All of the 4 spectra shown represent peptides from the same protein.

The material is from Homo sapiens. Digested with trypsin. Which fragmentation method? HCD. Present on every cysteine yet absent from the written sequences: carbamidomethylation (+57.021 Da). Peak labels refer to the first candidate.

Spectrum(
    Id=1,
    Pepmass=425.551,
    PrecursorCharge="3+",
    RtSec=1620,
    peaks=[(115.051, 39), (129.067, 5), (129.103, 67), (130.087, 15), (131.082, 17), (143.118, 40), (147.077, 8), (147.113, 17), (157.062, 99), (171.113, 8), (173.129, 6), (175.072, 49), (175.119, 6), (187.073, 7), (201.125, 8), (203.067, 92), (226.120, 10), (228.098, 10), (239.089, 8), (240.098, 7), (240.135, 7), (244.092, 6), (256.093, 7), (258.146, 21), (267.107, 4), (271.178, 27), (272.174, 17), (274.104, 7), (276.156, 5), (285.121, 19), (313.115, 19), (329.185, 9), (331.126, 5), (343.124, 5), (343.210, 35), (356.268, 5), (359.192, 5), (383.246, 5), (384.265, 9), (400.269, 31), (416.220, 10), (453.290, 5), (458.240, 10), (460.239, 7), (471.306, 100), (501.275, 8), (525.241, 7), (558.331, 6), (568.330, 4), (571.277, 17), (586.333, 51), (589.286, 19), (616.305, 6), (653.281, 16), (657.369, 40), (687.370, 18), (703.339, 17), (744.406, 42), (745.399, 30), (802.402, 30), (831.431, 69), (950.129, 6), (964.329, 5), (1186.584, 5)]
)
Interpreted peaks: [(147.113, "y1 +K"), (400.269, "y3 +PR"), (471.306, "y4 +A"), (586.333, "y5 +D"), (657.369, "y6 +A"), (329.185, "y6^2+"), (744.406, "y7 +S"), (831.431, "y8 +S"), (416.220, "y8^2+"), (501.275, "y10^2+ +GI"), (203.067, "b2 +SD"), (274.104, "b3 +A"), (331.126, "b4 +G"), (129.103, "y1-H2O"), (130.087, "y1-NH3"), (383.246, "y3-NH3"), (256.093, "b3-H2O"), (313.115, "b4-H2O"), (175.072, "a2"), (129.067, "AG internal"), (143.118, "GI-CO internal"), (171.113, "GI internal"), (173.129, "IS-CO internal"), (187.073, "DA internal"), (201.125, "IS internal"), (240.135, "GIS-H2O internal"), (244.092, "DAG internal"), (258.146, "GIS internal"), (359.192, "ISSA internal")]
First choice: SDAGISSADAPRK (confident, 99%)

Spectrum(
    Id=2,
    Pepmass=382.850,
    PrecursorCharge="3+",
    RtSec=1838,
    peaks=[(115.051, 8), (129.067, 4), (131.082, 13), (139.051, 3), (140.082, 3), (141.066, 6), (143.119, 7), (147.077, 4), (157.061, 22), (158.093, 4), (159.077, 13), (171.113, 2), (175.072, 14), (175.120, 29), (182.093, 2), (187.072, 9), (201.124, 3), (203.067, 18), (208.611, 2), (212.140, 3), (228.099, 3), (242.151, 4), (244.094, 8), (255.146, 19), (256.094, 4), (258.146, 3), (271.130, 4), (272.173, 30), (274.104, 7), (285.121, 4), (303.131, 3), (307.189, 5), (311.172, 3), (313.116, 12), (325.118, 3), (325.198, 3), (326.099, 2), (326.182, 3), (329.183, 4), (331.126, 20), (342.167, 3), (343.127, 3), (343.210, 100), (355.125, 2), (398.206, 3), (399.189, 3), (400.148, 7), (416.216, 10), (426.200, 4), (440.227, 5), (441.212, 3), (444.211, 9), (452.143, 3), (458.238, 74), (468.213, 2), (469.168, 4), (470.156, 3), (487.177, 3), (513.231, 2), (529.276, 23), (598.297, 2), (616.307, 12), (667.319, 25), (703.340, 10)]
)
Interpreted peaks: [(175.120, "y1 +R"), (272.173, "y2 +P"), (343.210, "y3 +A"), (458.238, "y4 +D"), (529.276, "y5 +A"), (616.307, "y6 +S"), (703.340, "y7 +S"), (203.067, "b2 +SD"), (274.104, "b3 +A"), (331.126, "b4 +G"), (444.211, "b5 +I"), (158.093, "y1-NH3"), (255.146, "y2-NH3"), (325.198, "y3-H2O"), (326.182, "y3-NH3"), (440.227, "y4-H2O"), (441.212, "y4-NH3"), (598.297, "y6-H2O"), (256.094, "b3-H2O"), (313.116, "b4-H2O"), (426.200, "b5-H2O"), (513.231, "b6-H2O"), (175.072, "a2"), (303.131, "a4"), (416.216, "a5"), (129.067, "AG internal"), (131.082, "SA-CO internal"), (141.066, "SA-H2O internal"), (143.119, "GI-CO internal"), (159.077, "SA internal"), (171.113, "GI internal"), (187.072, "DA internal"), (201.124, "IS internal"), (242.151, "AGI internal"), (244.094, "DAG internal"), (258.146, "GIS internal"), (329.183, "AGIS internal")]
First choice: SDAGISSADAPR (confident, 99%)

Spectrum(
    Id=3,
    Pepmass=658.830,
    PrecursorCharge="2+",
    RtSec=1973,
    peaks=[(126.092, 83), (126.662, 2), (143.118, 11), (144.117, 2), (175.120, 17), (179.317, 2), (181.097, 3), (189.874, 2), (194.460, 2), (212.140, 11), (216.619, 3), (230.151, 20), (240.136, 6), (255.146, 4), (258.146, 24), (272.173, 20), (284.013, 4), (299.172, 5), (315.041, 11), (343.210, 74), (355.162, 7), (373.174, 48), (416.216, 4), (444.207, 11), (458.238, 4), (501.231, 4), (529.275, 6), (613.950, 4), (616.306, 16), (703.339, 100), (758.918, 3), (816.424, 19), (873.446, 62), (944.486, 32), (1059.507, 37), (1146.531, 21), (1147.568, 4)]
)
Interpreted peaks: [(175.120, "y1 +R"), (272.173, "y2 +P"), (343.210, "y3 +A"), (458.238, "y4 +D"), (529.275, "y5 +A"), (616.306, "y6 +S"), (703.339, "y7 +S"), (816.424, "y8 +I"), (873.446, "y9 +G"), (944.486, "y10 +A"), (1059.507, "y11 +D"), (258.146, "b2 +(ac)-KS"), (373.174, "b3 +D"), (444.207, "b4 +A"), (501.231, "b5 +G"), (255.146, "y2-NH3"), (240.136, "b2-H2O"), (355.162, "b3-H2O"), (143.118, "a1"), (230.151, "a2"), (416.216, "a4")]
First choice: (ac)-KSDAGISSADAPR (confident, 99%)

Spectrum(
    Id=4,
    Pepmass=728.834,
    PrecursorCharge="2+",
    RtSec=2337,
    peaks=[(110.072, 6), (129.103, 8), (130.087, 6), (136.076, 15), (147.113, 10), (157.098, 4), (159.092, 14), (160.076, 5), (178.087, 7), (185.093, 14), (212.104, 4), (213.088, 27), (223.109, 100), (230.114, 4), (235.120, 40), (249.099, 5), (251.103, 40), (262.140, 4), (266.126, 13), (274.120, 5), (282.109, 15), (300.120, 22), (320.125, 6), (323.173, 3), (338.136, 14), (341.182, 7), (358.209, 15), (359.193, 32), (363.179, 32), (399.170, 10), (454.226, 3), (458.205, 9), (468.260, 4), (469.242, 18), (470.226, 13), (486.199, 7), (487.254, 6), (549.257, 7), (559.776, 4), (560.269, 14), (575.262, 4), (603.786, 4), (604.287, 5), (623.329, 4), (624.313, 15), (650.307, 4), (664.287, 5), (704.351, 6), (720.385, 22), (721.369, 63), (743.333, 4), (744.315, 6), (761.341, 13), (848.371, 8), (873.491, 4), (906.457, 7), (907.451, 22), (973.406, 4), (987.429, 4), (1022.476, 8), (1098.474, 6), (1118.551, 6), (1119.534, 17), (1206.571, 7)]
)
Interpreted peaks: [(147.113, "y1 +K"), (262.140, "y2 +N(deam)"), (359.193, "y3 +P"), (487.254, "y4 +Q"), (624.313, "y5 +H"), (721.369, "y6 +P"), (907.451, "y7 +W"), (454.226, "y7^2+"), (1022.476, "y8 +D"), (1119.534, "y9 +P"), (560.269, "y9^2+"), (1206.571, "y10 +S"), (603.786, "y10^2+"), (251.103, "b2 +SY"), (338.136, "b3 +S"), (1098.474, "b9"), (129.103, "y1-H2O"), (130.087, "y1-NH3"), (341.182, "y3-H2O"), (469.242, "y4-H2O"), (470.226, "y4-NH3"), (704.351, "y6-NH3"), (320.125, "b3-H2O"), (223.109, "a2"), (157.098, "SP-CO internal"), (185.093, "SP internal"), (213.088, "PD internal"), (235.120, "PH internal"), (266.126, "HQ internal"), (282.109, "SPD-H2O internal"), (300.120, "SPD internal"), (363.179, "PHQ internal"), (399.170, "PDW internal"), (486.199, "SPDW internal"), (549.257, "WPHQ internal"), (575.262, "PHQPN(deam) internal"), (761.341, "PDWPHQ internal"), (110.072, "imm(H)"), (136.076, "imm(Y)"), (159.092, "imm(W)"), (604.287, "y10^2+ isotope")]
First choice: SYSPDWPHQPN(deam)K (confident, 99%)

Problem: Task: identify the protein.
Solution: Leucine-rich repeat and immunoglobulin-like domain-containing nogo receptor-interacting protein 1 (LINGO1, Q96FE5).

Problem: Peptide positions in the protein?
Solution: SYSPDWPHQPNK (516-527), KSDAGISSADAPR (601-613), SDAGISSADAPR (602-613), SDAGISSADAPRK (602-614).

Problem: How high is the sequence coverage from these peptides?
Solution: Sequence coverage: 26/620 residues, 4%.